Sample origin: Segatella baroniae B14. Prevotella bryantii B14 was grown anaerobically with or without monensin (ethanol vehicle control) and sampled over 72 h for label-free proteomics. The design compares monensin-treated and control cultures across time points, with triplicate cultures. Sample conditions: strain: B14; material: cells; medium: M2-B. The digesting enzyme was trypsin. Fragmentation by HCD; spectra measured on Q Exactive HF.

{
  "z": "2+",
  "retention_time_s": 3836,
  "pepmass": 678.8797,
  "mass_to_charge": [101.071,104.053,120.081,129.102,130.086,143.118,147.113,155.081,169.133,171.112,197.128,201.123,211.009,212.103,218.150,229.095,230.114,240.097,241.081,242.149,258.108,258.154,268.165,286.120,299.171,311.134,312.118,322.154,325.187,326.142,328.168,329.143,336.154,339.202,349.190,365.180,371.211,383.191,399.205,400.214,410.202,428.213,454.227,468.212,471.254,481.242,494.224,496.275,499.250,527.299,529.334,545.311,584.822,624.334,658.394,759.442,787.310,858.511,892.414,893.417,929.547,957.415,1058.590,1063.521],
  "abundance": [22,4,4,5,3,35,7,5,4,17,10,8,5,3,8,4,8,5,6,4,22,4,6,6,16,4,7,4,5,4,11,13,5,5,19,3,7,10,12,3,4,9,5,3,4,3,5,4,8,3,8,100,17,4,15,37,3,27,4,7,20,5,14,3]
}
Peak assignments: y1+ +K 147.11; y2+ +A 218.15; y3+ +M 349.19; y5+ +PV 545.31; y6+ +I 658.39; y7+ +T 759.44; y8+ +V 858.51; y9+ +A 929.55; y10+ +E 1058.59; b2+ +GI 171.11; b3+ +Q 299.17; b4+ +E 428.21; b5+ +A 499.25; y1-H2O+ 129.10; y1-NH3+ 130.09; y2-NH3+ 201.12; y11-H2O++ 584.82; b4-H2O+ 410.20; b5-H2O+ 481.24; a2+ 143.12; a5+ 471.25; PV-CO internal 169.13; PV internal 197.13; QE-CO internal 230.11; QE-H2O internal 240.10; IQ internal 242.15; QE internal 258.11; QEA-H2O internal 311.13; PVM internal 328.17; QEA internal 329.14; PVMA internal 399.21; imm(Q) 101.07; imm(M) 104.05
Top candidate: GIQEAVTIPVMAK, confident, 99%
Calculated monoisotopic mass: 1355.7483 Da
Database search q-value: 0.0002
Protein: Pyridoxal 5'-phosphate synthase subunit PdxS (pdxS, D8DSV8)
Residues: 67-79
Observed mass: 1355.745 Da
Residues the ladder does not order: G1-I2, P9-V10